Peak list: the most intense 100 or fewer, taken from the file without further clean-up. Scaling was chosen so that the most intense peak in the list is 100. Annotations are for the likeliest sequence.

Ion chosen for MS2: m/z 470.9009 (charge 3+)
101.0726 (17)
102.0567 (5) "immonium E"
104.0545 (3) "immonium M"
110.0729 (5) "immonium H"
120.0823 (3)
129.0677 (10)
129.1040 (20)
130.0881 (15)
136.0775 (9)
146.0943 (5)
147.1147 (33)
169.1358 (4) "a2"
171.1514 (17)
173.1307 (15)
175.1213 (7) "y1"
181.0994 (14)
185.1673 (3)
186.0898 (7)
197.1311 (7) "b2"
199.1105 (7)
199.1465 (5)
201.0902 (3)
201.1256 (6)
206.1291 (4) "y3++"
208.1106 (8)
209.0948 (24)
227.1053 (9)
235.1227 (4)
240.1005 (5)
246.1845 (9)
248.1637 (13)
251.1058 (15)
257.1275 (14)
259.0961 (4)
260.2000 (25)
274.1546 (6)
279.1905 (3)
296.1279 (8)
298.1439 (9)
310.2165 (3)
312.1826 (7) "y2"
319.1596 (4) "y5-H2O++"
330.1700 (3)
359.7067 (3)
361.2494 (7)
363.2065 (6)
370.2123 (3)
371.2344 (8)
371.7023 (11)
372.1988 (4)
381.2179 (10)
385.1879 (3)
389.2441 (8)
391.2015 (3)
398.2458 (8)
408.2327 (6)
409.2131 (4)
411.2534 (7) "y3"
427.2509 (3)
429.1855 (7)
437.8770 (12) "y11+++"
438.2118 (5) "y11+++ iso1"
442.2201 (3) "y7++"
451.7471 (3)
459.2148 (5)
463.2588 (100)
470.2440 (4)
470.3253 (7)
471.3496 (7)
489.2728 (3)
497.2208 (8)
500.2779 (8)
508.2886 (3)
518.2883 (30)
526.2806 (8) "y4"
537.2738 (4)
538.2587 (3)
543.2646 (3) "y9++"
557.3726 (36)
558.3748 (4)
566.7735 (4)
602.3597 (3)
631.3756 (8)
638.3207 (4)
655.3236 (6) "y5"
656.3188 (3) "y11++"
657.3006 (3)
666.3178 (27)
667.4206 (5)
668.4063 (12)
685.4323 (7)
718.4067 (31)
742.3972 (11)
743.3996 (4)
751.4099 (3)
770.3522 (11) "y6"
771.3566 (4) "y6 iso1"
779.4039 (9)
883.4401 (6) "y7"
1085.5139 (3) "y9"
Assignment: VPEAMIDEDVHR (0.90)
Modified residues: none; Formula: C59H95N17O21S; Cleavages seen: 10 of 11; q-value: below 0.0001; Precursor neutral mass: 1409.681 Da; Residues the ladder does not order: A4-M5

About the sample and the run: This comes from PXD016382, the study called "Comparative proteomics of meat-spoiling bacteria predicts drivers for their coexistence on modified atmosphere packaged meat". The sample: material: bacterial cells; medium: meat simulation medium; time: exponential growth phase. The digest was prepared with trypsin. Instrument and fragmentation method: Q Exactive HF-X, HCD.